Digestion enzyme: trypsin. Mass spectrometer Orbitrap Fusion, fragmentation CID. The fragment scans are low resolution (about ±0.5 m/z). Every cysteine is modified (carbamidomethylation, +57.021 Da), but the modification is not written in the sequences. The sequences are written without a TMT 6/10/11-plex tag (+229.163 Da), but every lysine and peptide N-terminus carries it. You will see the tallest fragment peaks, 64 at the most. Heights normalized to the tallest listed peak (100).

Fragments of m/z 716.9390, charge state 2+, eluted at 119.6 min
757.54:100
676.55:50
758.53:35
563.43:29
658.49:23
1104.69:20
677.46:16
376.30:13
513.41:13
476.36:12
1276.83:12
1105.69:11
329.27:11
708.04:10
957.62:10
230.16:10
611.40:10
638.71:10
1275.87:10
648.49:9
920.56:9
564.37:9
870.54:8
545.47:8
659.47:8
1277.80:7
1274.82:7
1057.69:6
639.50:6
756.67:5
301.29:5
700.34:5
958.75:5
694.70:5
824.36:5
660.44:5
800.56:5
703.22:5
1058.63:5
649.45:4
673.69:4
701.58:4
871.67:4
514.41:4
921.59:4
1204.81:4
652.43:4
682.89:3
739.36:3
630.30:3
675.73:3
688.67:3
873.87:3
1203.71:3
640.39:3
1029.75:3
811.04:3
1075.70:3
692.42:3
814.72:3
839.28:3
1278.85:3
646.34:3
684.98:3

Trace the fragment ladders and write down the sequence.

For precursor m/z 716.9390 and charge 2+: neutral mass 1431.863 Da.

y series, reading in from the C-terminus, initial value water plus a proton (19.018):
y1 376.30: +357.28 = K(+229.16)
y2 513.41: +137.11 = H
y3 660.44: +147.03 = F
y4 757.54: +97.10 = P
y5 870.54: +113.00 = L/I
y6 957.62: +87.08 = S
y7 1104.69: +147.07 = F
Interval from the last y ion to the full peptide (MH+): 328.18 = V with the terminal +229.16

Start at 1.007 (a proton) and follow the b series from the N-terminus:
b1 329.27: +328.26 = V with the terminal +229.16
b2 476.36: +147.09 = F
b3 563.43: +87.07 = S
b4 676.55: +113.12 = L/I
b6 920.56: +244.01 = a gap consistent with D + E, or F + P, or L/I + M, or M(+15.99) + P
b7 1057.69: +137.13 = H
Gap between the last b ion and the whole peptide (MH+, less water): 357.17 = K(+229.16)

matched_peptide = VFSIPFHK; calculated_mass = 1431.864 Da. Caveat: nothing in these steps tells L from I.

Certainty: confident
Marked peaks:
757.54  y4
676.55  b4
758.53  y4 iso1
563.43  b3
658.49  b4-H2O
1104.69  y7
677.46  b4 iso1
376.30  y1
513.41  y2
476.36  b2
1105.69  y7 iso1
329.27  b1
708.04  precursor-H2O^2+
957.62  y6
648.49  a4
920.56  b6
564.37  b3 iso1
870.54  y5
545.47  b3-H2O
659.47  b4-H2O iso1
1057.69  b7
301.29  a1
958.75  y6 iso1
660.44  y3
1058.63  b7 iso1
871.67  y5 iso1
514.41  y2 iso1
921.59  b6 iso1
1029.75  a7